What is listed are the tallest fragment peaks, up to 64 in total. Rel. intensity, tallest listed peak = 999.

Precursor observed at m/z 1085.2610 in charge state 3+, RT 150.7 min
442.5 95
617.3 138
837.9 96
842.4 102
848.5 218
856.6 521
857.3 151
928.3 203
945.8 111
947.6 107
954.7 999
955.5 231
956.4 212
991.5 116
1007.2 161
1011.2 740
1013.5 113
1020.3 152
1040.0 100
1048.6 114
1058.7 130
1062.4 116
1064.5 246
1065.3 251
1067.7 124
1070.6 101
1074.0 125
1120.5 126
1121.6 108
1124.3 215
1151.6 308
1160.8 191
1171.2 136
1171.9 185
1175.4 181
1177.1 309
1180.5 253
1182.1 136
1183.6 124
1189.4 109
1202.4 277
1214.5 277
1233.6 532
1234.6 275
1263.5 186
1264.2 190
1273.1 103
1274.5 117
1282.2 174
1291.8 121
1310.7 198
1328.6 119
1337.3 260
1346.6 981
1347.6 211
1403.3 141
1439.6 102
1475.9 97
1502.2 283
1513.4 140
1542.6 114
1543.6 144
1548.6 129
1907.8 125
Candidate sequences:
- HIAQLAGNSDLILPVPAFNVINGGSHAGNK[+229.1629]: almost certain, 99%
Modified residues: a TMT 6/10/11-plex tag on K30 | Chemical formula: C142[13C]4H234N41[15N]O42 | Theoretical neutral mass: 3252.7570 Da | Mass error: +1.3 ppm | Bonds covered: 14 of 29 | Protein match: Gamma-enolase (ENO2, P09104) | Protein positions: 133-162 | Protein's organism: Homo sapiens | Residues the ladder does not order: H1-I2, A3-A6, N8-S9, P14-V15, P16-A17, F18-V20, N22-G24, S25-N29
Matched peaks: 842.4: y6+, 1070.6: y9+ +NGG, 1183.6: y10+ +I, 1543.6: y13+ +FNV, 856.6: y15++ +PA, 1907.8: y17+ +PV, 954.7: y17++, 1011.2: y18++ +L, 1067.7: y19++ +I, 1124.3: y20++ +L, 1182.1: y21++ +D, 1282.2: y23++ +NS, 1310.7: y24++ +G, 1502.2: y28++, 1120.5: b11+, 1233.6: b12+ +I, 1439.6: b29++, 1058.7: y19-H2O++, 1337.3: y25-H2O++, 1328.6: b13-H2O+, 617.3: b6-NH3+ or b12++, 1346.6: b13+ or y25++, 1121.6: b11+ isotope, 1234.6: b12+ isotope

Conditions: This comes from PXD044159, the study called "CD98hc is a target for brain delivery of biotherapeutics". Organism: Homo sapiens. The peptides come from proteins digested with trypsin. Spectra were recorded on Orbitrap Fusion using CID fragmentation. Fragment tolerance: 0.5 m/z.